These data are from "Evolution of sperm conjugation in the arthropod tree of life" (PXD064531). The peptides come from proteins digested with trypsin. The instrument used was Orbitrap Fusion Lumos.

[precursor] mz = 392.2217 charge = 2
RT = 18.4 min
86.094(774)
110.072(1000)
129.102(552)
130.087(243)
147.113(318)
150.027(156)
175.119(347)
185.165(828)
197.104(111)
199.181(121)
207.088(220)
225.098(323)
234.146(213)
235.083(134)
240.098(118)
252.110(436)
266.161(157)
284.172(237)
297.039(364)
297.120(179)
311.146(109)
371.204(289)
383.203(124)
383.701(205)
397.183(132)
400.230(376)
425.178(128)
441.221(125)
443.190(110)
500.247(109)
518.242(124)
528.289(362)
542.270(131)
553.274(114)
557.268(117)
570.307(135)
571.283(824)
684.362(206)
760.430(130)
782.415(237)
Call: VIAESHK (confidence 99%)
Mods: none
Intensity explained: 59%
Bond coverage: 6 of 6
Observed mass: 782.429 Da
Ions assigned: 110.072 -> imm H | 185.165 -> a2 | 571.283 -> y5 | 86.094 -> imm L/I | 129.102 -> y1-H2O | 225.098 -> int SH | 147.113 -> y1 | 371.204 -> y3 | 130.087 -> y1-NH3 | 284.172 -> y2 | 207.088 -> int SH-H2O | 684.362 -> y6 | 266.161 -> y2-H2O | 425.178 -> int AESH | 553.274 -> y5-H2O | 197.104 -> int SH-CO | 500.247 -> y4